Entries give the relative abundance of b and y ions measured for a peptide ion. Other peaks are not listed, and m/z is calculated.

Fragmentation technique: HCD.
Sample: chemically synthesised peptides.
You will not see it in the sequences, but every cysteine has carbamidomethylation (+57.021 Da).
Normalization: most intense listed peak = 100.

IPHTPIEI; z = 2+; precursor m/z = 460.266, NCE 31
132.102	100	y1
211.144	6	b2
261.145	12	y2
348.203	20	b3
449.251	61	b4
546.303	27	b5
659.388	39	b6
788.430	32	b7
806.441	8	y7

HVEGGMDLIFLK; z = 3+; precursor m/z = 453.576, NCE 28
147.113	22	y1
237.135	21	b2
260.197	22	y2
260.678	4	y4²⁺
317.220	4	y5²⁺
363.647	3	b7²⁺
366.177	6	b3
407.265	59	y3
420.189	1	b8²⁺
423.199	6	b4
480.220	100	b5
520.349	71	y4
611.261	30	b6
633.433	29	y5
726.288	70	b7
748.460	48	y6
839.372	22	b8
952.456	3	b9

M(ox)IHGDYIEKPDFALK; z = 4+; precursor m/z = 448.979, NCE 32
147.113	66	y1
260.197	34	y2
261.127	6	b2
285.621	5	b5²⁺
331.234	12	y3
345.695	12	y6²⁺
409.742	10	y7²⁺
474.263	15	y8²⁺
478.302	22	y4
530.805	21	y9²⁺
570.234	12	b5
593.329	6	y5
690.382	100	y6
733.297	14	b6
818.477	11	y7
947.520	10	y8

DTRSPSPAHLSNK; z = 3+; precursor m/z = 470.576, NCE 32
147.113	21	y1
217.082	4	b2
230.611	5	b4²⁺
261.156	14	y2
279.138	13	b5²⁺
299.669	66	y5²⁺
322.654	12	b6²⁺
335.188	4	y6²⁺
348.188	45	y3
371.180	14	b7²⁺
373.183	10	b3
383.714	42	y7²⁺
406.698	4	b8²⁺
427.230	2	y8²⁺
460.215	40	b4
461.272	48	y4
475.228	56	b9²⁺
519.272	3	y10²⁺
531.770	19	b10²⁺
557.268	3	b5
575.286	22	b11²⁺
597.323	2	y11²⁺
598.331	55	y5
632.307	10	b12²⁺
644.300	100	b6
669.368	36	y6
741.353	2	b7
766.421	33	y7
812.390	83	b8
853.453	4	y8
949.449	4	b9

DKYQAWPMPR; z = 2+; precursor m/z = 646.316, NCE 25
175.119	3	y1
244.129	38	b2
272.172	19	y2
379.194	4	y6²⁺
403.212	6	y3
407.193	24	b3
500.265	100	y4
524.755	5	y8²⁺
535.251	14	b4
588.803	28	y9²⁺
606.288	22	b5
686.344	62	y5
757.381	59	y6
792.367	31	b6
885.440	56	y7
889.420	3	b7
1020.461	9	b8
1048.503	70	y8
1117.514	1	b9

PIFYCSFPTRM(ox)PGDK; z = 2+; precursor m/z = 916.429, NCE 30
147.113	5	y1
211.144	40	b2
358.213	32	b3
416.214	19	y4
521.276	8	b4
563.249	2	y5
656.295	3	y11²⁺
681.307	5	b5
719.350	1	y6
737.826	5	y12²⁺
768.339	5	b6
811.361	29	y13²⁺
820.398	2	y7
843.376	6	b14²⁺
867.903	6	y14²⁺
915.407	4	b7
917.451	100	y8
1064.519	6	y9
1151.551	11	y10
1269.609	5	b10
1311.582	12	y11
1474.645	6	y12
1621.714	4	y13

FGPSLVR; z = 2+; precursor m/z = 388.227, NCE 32
175.119	20	y1
205.097	13	b2
274.187	11	y2
286.182	63	y5²⁺
314.692	2	y6²⁺
387.271	25	y3
474.303	100	y4
571.356	61	y5
628.378	90	y6